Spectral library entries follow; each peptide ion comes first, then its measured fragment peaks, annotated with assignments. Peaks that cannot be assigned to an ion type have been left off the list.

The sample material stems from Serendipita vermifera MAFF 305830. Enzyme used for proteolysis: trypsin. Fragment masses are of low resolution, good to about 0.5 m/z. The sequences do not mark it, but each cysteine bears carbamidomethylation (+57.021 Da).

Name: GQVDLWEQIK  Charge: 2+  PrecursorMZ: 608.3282
186.2	223	b2
285.2	185	b3
388.5	196	y3
517.4	999	y4
518.2	167	y4 13C
599.1	466	prec-18^2
681.3	228	b6-18
699.2	212	b6
816.6	399	y6
828.3	307	b7
931.3	848	y7
932.3	342	y7 13C
956.4	346	b8
1030.3	597	y8
1052.4	278	b9-17
1069.5	351	b9
Reliability: 99%

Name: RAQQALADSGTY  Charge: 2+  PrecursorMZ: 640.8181
409.3	68	y4-18
550.5	209	b11^2
595.5	50	y6-18
613.4	147	y6
631.9	999	prec-18^2
668.4	202	b6
726.4	58	y7
739.6	156	b7
854.5	116	b8
941.7	46	b9
Reliability: 99%

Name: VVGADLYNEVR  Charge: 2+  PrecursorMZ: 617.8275
199.0	104	b2
274.4	45	y2
299.2	69	a4
403.2	87	y3
442.3	51	b5
517.4	282	y4
519.0	142	y9^2
555.3	316	b6
608.5	567	prec-18^2
680.4	714	y5
681.5	174	y5 13C
718.6	58	b7
793.5	141	y6
794.5	45	y6 13C
908.5	314	y7
909.5	40	y7 13C
1036.4	999	y9
1037.4	395	y9 13C
1060.5	113	b10
1061.6	49	b10 13C
Reliability: 99%

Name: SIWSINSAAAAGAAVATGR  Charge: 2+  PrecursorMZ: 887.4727
333.4	150	y3
404.4	387	y4
503.4	291	y5
574.3	348	y6
645.6	184	y7
702.4	999	y8
703.5	147	y8 13C
773.4	496	y9
787.8	340	y17^2
841.6	144	b8-18
844.5	449	y10
878.4	346	prec-18^2
915.5	360	y11
986.5	138	y12
1072.4	341	b11
1073.4	202	b11 13C
1111.6	165	b12-18
1182.7	261	b13-18
1187.7	398	y14
1271.7	232	b14
1352.6	169	b15-18
1353.6	135	b15-18 13C
1387.7	134	y16
Reliability: 99%

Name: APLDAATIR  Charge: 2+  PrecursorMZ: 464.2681
141.1	68	a2
169.2	84	b2
175.2	109	y1
371.3	96	y3-18 or y7-18^2
379.3	63	b4-18
380.3	112	y7^2
389.4	228	y3
397.3	259	b4
398.4	60	b4 13C
428.9	999	y8^2
455.0	847	prec-18^2
531.4	500	y5
646.4	722	y6
647.6	271	y6 13C
759.5	696	y7
760.4	110	y7 13C
Reliability: 99%